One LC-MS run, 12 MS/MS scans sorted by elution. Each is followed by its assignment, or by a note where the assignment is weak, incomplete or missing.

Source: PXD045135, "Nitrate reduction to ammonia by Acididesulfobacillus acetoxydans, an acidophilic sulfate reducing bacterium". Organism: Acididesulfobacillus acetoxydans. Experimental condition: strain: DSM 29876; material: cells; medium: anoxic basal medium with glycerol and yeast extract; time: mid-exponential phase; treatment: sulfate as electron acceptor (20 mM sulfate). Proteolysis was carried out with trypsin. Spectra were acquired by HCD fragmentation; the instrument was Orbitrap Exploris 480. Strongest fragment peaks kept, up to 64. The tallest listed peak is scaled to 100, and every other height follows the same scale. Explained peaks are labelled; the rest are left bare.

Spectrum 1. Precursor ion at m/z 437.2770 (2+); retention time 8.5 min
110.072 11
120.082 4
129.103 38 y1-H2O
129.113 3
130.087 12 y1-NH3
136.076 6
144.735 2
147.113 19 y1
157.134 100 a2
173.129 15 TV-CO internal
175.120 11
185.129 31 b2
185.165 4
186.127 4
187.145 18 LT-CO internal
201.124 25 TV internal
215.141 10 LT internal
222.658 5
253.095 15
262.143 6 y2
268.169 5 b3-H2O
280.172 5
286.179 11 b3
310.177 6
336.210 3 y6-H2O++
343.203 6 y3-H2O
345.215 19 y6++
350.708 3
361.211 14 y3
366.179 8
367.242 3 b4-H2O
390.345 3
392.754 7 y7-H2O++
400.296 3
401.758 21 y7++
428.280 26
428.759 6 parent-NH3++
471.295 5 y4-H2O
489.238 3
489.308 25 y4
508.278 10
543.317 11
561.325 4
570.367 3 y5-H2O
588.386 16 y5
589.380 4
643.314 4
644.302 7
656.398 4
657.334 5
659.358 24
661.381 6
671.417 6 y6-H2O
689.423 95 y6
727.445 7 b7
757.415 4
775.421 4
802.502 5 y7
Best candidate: ALTVKVDK
Chance of being right: 99%
Could also be: none found

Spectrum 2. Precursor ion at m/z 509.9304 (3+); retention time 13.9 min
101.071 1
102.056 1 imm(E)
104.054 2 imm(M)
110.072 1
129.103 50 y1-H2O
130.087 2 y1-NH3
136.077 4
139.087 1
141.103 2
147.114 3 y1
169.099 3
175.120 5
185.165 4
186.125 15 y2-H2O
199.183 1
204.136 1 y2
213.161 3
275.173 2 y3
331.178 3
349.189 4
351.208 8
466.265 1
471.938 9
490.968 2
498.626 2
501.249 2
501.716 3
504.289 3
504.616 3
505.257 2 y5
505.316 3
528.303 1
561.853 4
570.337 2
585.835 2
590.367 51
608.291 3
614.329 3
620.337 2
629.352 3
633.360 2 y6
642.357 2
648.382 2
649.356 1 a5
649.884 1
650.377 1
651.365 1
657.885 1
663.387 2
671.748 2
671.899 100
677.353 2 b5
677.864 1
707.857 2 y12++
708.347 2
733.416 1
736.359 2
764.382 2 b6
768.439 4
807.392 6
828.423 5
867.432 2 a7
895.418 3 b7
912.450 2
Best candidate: LMRFESMKTEAGK
Chance of being right: 90%
Could also be: none found

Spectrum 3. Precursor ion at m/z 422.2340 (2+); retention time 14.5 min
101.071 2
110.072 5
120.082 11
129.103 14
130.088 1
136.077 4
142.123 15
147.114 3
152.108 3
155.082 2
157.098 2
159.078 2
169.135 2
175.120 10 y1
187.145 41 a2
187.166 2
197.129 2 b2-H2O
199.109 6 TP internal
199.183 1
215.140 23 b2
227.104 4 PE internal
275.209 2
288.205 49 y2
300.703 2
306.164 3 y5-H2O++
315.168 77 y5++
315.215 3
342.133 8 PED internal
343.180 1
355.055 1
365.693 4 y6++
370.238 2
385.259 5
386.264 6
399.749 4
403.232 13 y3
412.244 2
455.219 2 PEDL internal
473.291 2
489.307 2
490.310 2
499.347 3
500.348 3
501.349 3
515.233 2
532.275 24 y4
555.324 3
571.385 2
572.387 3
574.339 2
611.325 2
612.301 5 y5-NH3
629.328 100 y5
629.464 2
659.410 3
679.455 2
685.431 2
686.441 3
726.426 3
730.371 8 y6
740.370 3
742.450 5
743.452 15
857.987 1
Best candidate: ITPEDLR
Chance of being right: 99%
Could also be: none found

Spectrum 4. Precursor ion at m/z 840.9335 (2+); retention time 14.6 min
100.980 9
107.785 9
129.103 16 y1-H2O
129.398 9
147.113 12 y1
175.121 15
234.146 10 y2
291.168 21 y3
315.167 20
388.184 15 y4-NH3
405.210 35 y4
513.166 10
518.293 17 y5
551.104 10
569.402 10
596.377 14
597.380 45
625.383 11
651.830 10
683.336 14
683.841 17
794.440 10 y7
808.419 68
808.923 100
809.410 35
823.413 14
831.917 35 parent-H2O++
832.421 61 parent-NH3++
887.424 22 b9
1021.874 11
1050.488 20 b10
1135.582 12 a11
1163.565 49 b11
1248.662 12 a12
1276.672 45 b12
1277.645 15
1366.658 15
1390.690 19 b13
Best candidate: TTAVREGGDYIINGSK
Chance of being right: 90%
Could also be: none found

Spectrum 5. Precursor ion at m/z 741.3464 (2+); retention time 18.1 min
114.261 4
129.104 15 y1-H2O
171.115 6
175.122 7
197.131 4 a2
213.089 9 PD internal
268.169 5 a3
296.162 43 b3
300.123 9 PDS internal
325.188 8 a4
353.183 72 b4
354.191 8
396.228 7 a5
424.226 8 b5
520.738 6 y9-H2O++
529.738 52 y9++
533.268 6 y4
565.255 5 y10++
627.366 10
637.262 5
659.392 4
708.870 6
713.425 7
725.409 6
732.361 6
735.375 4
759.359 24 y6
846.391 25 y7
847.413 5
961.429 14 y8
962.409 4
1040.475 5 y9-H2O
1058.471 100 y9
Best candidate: [Gln->pyro-Glu]-QLAGAPDSPEEQEK
Chance of being right: 90%
Could also be: none found

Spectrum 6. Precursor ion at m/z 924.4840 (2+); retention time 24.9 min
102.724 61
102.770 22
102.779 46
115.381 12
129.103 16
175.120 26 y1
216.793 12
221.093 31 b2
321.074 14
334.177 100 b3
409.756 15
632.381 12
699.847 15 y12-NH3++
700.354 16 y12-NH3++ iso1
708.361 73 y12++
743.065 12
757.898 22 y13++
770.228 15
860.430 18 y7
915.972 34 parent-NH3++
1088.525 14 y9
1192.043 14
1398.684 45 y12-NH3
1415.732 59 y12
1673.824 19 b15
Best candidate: GYLVPMVVEQTNRGER
Chance of being right: 90%
Could also be: none found

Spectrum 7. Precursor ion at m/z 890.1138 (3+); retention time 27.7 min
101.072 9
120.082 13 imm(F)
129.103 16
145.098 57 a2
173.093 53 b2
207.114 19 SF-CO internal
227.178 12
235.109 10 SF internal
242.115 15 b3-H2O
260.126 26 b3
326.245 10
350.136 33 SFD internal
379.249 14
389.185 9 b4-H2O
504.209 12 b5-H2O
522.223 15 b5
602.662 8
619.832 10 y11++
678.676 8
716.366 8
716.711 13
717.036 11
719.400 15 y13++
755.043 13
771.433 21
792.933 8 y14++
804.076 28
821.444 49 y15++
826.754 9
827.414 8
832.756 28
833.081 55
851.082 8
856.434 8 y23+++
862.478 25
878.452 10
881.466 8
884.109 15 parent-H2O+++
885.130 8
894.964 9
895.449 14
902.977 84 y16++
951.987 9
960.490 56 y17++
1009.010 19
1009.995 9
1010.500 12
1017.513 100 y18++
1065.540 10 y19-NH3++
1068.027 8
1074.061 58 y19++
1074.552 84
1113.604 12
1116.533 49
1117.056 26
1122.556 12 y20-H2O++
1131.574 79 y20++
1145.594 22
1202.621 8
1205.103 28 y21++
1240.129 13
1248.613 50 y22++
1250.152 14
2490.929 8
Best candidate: TASFDLNDYGFAKTYGSSPIRTTR
Chance of being right: 90%
Could also be: none found

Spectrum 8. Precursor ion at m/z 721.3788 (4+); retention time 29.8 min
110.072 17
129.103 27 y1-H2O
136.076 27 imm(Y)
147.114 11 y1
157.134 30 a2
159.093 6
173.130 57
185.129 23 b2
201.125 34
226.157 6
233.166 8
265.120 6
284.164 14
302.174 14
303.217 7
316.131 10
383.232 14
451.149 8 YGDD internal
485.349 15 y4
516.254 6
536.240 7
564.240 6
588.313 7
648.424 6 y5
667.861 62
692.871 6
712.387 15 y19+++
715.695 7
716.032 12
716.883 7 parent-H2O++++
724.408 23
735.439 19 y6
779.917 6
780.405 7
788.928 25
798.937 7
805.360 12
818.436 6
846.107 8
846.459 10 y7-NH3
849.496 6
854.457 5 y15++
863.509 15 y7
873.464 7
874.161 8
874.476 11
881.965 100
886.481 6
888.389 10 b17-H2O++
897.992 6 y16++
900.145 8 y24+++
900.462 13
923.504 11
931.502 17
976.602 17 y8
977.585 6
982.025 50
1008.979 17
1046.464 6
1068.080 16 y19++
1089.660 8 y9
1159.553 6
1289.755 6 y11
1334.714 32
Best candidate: IAYGDDLPDKSTSETEALLQSYPKLK
Chance of being right: 90%
Could also be: none found

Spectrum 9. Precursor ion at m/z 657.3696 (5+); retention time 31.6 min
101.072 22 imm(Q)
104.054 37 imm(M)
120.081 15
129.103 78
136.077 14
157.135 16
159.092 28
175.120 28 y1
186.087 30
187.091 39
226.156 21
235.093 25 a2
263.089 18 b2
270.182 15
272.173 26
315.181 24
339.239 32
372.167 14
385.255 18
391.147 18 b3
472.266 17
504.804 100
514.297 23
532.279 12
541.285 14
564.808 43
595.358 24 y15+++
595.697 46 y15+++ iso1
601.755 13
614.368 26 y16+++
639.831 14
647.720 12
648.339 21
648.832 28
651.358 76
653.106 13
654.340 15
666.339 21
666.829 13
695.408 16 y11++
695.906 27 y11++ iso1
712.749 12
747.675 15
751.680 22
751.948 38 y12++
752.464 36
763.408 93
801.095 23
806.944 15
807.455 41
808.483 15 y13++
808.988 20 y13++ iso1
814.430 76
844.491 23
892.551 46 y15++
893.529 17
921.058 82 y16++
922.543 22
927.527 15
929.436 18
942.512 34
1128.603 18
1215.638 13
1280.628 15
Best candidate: MMQLVNRDLNQVGPAILEINRNHPLIKR
Chance of being right: 90%
Could also be: none found

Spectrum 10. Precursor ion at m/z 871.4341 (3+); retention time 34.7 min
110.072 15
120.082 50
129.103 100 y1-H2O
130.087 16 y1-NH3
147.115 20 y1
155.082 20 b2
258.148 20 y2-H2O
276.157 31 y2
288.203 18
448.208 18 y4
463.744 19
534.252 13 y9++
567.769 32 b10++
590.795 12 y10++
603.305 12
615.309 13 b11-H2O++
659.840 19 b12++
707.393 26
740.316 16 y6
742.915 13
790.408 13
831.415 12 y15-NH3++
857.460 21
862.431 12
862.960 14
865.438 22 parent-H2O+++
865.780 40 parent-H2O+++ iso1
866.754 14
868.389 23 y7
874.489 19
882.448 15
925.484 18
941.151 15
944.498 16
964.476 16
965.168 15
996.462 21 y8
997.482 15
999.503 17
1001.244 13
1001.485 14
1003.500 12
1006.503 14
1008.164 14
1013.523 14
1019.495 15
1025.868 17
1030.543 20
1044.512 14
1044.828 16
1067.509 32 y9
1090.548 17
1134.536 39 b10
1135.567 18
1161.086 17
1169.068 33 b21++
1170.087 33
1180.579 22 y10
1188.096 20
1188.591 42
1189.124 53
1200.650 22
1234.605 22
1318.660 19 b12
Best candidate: GPVYMRTEEAIANLAKQYEGDEK
Chance of being right: 90%
Could also be: none found

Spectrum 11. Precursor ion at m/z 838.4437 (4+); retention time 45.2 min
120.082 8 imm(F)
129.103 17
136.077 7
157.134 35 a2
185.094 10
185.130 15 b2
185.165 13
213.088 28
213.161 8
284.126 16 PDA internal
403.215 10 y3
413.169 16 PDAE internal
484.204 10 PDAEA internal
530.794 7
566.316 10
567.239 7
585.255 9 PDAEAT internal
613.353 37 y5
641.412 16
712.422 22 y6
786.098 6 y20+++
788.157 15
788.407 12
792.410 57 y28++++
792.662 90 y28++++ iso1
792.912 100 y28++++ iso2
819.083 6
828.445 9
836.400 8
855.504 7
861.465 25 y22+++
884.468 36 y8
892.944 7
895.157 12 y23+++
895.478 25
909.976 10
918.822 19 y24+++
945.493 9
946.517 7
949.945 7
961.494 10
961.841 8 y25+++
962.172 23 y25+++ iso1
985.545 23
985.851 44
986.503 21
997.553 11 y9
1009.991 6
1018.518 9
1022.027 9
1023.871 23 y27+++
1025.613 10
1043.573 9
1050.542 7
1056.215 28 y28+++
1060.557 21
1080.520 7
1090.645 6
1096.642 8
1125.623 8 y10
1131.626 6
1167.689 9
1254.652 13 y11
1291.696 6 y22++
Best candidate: AIPDAEATPEVRQMFAQLKEQLGDVPLPMR
Chance of being right: 90%
Could also be: none found
Looks chimeric with: VLSSGKGIGFNAVTEAYEDMIAAGIVDPAKVAR/4 at m/z 838.20, with 213.161 [b2], 641.412 [y6], 1025.613 [y10], 1131.626 [b12], 1167.689 [y12]

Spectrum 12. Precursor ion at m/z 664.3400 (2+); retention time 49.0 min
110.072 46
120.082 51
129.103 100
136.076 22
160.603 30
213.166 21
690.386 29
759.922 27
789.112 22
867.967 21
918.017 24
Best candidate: KETPM[Oxidation]GPPLADR
Chance of being right: 60%
Could also be: none found